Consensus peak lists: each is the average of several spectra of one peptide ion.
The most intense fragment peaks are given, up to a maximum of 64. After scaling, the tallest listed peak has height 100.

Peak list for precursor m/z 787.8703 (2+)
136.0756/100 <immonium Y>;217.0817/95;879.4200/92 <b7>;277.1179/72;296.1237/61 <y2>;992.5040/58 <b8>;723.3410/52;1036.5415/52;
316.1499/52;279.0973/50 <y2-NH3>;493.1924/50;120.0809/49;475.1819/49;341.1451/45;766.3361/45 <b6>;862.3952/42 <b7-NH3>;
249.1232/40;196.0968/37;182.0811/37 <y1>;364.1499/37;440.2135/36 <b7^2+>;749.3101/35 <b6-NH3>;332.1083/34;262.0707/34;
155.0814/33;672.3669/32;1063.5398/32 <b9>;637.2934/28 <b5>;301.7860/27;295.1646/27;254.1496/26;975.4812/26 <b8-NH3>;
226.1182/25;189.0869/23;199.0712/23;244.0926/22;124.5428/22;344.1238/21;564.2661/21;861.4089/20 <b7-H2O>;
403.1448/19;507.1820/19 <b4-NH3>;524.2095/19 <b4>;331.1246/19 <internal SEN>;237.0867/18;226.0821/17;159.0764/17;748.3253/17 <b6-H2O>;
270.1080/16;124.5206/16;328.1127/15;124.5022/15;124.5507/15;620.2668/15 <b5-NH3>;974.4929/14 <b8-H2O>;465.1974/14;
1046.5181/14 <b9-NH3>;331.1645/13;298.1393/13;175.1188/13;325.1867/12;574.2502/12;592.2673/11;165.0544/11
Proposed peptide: QEEHIELIASENY
Confidence: 99%
Modified residues: none; Molecular formula: C68H103N17O26; Explained intensity: 38%; Backbone bonds with an ion: 8 of 12; Protein's organism: Escherichia coli

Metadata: Sample species: Escherichia coli. The technique used to fragment the peptides was HCD.